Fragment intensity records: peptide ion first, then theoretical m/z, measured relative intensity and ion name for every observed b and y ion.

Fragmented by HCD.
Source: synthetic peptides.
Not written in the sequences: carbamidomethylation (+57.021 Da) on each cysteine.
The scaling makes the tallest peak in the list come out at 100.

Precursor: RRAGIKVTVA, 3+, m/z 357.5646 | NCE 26
157.108 = 2 <b2 2+>
189.123 = 23 <y2>
277.680 = 3 <b5 2+>
290.171 = 2 <y3>
313.210 = 35 <b2>
341.727 = 47 <b6 2+>
391.261 = 80 <b7 2+>
441.785 = 100 <b8 2+>
491.319 = 43 <b9 2+>
554.352 = 4 <b5>

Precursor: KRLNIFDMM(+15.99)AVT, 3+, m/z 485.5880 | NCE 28
120.066 = 69 <y1>
219.134 = 9 <y2>
313.211 = 2 <b5 2+>
444.259 = 33 <b7 2+>
509.779 = 82 <b8 2+>
512.330 = 4 <b4>
583.296 = 84 <b9 2+>
618.815 = 100 <b10 2+>
625.414 = 5 <b5>
668.349 = 14 <b11 2+>
772.483 = 4 <b6>
887.510 = 7 <b7>
1018.550 = 4 <b8>
1236.623 = 2 <b10>

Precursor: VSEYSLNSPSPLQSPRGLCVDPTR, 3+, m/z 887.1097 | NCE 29
175.119 = 5 <y1>
187.108 = 6 <b2>
316.150 = 11 <b3>
373.219 = 95 <y3>
479.214 = 4 <b4>
488.246 = 1 <y4>
537.280 = 1 <y9 2+>
566.246 = 3 <b5>
585.806 = 3 <y10 2+>
629.322 = 6 <y11 2+>
679.330 = 3 <b6>
693.351 = 4 <y12 2+>
747.345 = 1 <y6>
749.893 = 1 <y13 2+>
793.373 = 3 <b7>
798.420 = 14 <y14 2+>
841.936 = 7 <y15 2+>
860.429 = 1 <y7>
880.405 = 4 <b8>
890.462 = 100 <y16 2+>
917.451 = 1 <y8>
933.978 = 50 <y17 2+>
991.000 = 71 <y18 2+>
1047.542 = 24 <y19 2+>
1091.058 = 36 <y20 2+>
1172.589 = 11 <y21 2+>
1237.111 = 3 <y22 2+>
1280.627 = 2 <y23 2+>

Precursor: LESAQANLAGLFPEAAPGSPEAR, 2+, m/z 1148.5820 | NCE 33
175.119 = 12 <y1>
243.134 = 7 <b2>
246.156 = 12 <y2>
330.166 = 4 <b3>
472.251 = 16 <y4>
529.262 = 7 <b5>
600.299 = 5 <b6>
616.305 = 4 <y6>
713.358 = 77 <y7>
714.342 = 15 <b7>
784.395 = 17 <y8>
827.426 = 12 <b8>
855.432 = 17 <y9>
898.463 = 5 <b9>
955.484 = 4 <b10>
1068.568 = 6 <b11>
1081.527 = 100 <y11>
1228.596 = 55 <y12>
1341.680 = 14 <y13>
1398.701 = 51 <y14>
1469.738 = 46 <y15>
1582.822 = 12 <y16>
1583.806 = 6 <b16>
1696.865 = 12 <y17>
1767.902 = 7 <y18>

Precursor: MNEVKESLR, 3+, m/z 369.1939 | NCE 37
175.119 = 62 <y1>
188.121 = 1 <y3 2+>
246.091 = 7 <b2>
288.203 = 13 <y2>
316.690 = 11 <y5 2+>
366.224 = 2 <y6 2+>
375.133 = 3 <b3>
375.235 = 69 <y3>
430.745 = 1 <y7 2+>
504.278 = 100 <y4>
632.373 = 68 <y5>
731.441 = 27 <y6>
860.484 = 4 <y7>

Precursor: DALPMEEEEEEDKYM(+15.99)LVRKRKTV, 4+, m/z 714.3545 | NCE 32
118.086 = 1 <y1>
187.071 = 57 <b2>
211.147 = 2 <y5 3+>
300.155 = 19 <b3>
347.229 = 1 <y3>
397.208 = 1 <b4>
443.801 = 1 <y7 2+>
479.962 = 1 <y11 3+>
500.343 = 1 <y8 2+>
503.330 = 1 <y4>
518.305 = 3 <y12 3+>
561.319 = 2 <y13 3+>
573.861 = 2 <y9 2+>
604.333 = 3 <y14 3+>
631.425 = 2 <y5>
647.347 = 2 <y15 3+>
655.392 = 4 <y10 2+>
690.361 = 4 <y16 3+>
719.440 = 14 <y11 2+>
733.376 = 7 <y17 3+>
776.390 = 20 <y18 3+>
776.953 = 4 <y12 2+>
820.070 = 30 <y19 3+>
841.475 = 8 <y13 2+>
852.421 = 100 <y20 3+>
890.116 = 3 <y21 3+>
905.996 = 10 <y14 2+>
970.517 = 10 <y15 2+>
1035.038 = 10 <y16 2+>
1099.560 = 12 <y17 2+>
1164.081 = 20 <y18 2+>
1229.601 = 10 <y19 2+>